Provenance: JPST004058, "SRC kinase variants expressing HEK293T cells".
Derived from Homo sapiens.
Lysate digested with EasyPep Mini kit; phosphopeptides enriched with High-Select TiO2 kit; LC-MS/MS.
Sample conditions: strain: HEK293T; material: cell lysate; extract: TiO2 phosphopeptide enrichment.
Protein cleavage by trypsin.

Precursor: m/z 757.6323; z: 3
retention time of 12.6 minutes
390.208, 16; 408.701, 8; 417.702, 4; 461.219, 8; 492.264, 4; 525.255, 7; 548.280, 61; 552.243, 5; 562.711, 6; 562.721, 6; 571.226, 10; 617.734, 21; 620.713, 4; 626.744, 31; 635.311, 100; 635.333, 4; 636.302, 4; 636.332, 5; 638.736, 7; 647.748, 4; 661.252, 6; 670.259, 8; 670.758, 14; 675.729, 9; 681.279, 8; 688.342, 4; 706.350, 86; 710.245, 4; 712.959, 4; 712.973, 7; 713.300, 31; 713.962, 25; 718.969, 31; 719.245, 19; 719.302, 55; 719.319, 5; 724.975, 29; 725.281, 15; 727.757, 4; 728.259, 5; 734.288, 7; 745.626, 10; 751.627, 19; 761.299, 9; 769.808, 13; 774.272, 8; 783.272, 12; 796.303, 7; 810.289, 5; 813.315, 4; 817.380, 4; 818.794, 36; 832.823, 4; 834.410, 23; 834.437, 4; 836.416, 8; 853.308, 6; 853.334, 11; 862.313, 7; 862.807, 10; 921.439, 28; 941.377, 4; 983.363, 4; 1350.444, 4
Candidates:
1) HLDGEEDGS[+79.9663]SDQSQASGTTGGR 0.50
2) HLDGEEDGSS[+79.9663]DQSQASGTTGGR 0.50
Same sequence; the site is what is uncertain.
Protein: Melanoma-associated antigen D2 (MAGED2, Q9UNF1) | Position in protein: 182-203 | Taxon: Homo sapiens | Measured neutral mass: 2269.875 Da
Annotation under the best match:
y4 390.208
y6 548.280
y7 635.311
y8 706.350
y9 834.410
y9²⁺ 417.702
y10 921.439
y10²⁺ 461.219
y11²⁺ 525.255
b5 552.243
b6 681.279
b7 796.303
b8 853.334
b12 1350.444
b12²⁺ 675.729
b13²⁺ 719.245
b14²⁺ 783.272
b15²⁺ 818.794
b16²⁺ 862.313
y8-H2O 688.342
y9-NH3 817.380
y9-H2O²⁺ 408.701
b11-H3PO4²⁺ 562.711
b12-H3PO4²⁺ 626.744
b13-H3PO4²⁺ 670.259
b13-H2O²⁺ 710.245
b14-H3PO4²⁺ 734.288
b14-H2O²⁺ 774.272
b15-H3PO4²⁺ 769.808
b15-NH3²⁺ 810.289
b16-H3PO4²⁺ 813.315
b16-H2O²⁺ 853.308
b19-NH3²⁺ 983.363
prec-H3PO4³⁺ 724.975
prec-H2O³⁺ 751.627
b16²⁺ iso1 862.807